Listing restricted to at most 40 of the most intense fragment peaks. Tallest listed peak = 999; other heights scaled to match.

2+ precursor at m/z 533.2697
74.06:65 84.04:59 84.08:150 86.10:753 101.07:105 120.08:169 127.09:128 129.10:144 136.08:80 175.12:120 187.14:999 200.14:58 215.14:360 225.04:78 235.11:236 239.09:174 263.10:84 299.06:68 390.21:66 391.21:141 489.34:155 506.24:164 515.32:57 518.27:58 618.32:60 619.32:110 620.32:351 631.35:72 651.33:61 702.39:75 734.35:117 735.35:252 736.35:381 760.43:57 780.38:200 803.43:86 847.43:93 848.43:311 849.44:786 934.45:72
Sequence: DFTALK[Carbamyl]DRG
Confidence: 70%
Peaks accounted for:
74.06 65 Imm-T
84.04 59 unknown
84.08 150 unknown
86.10 753 Imm-L/I
101.07 105 unknown
120.08 169 Imm-F
127.09 128 unknown
129.10 144 unknown
136.08 80 unknown
175.12 120 unknown
187.14 999 unknown
200.14 58 unknown
215.14 360 unknown
225.04 78 unknown
235.11 236 a2
239.09 174 unknown
263.10 84 b2
299.06 68 unknown
390.21 66 unknown
391.21 141 unknown
489.34 155 unknown
506.24 164 unknown
515.32 57 unknown
518.27 58 y4
618.32 60 unknown
619.32 110 unknown
620.32 351 unknown
631.35 72 y5
651.33 61 unknown
702.39 75 y6
734.35 117 unknown
735.35 252 unknown
736.35 381 unknown
760.43 57 unknown
780.38 200 unknown
803.43 86 y7
847.43 93 unknown
848.43 311 unknown
849.44 786 unknown
934.45 72 unknown

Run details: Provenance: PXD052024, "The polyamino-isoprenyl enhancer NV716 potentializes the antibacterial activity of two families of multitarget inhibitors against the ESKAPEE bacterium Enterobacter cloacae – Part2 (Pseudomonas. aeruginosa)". Organism: Pseudomonas aeruginosa BWHPSA046. Recorded for this sample: strain: PAO1; material: total cell lysate; extract: streptavidin enrichment of desthiobiotin-clicked proteins. The enzyme used for digestion was trypsin. Which instrument? Q Exactive Plus. The peak lists were processed by MaxQuant, which moves fragments of known charge to their 1+ m/z.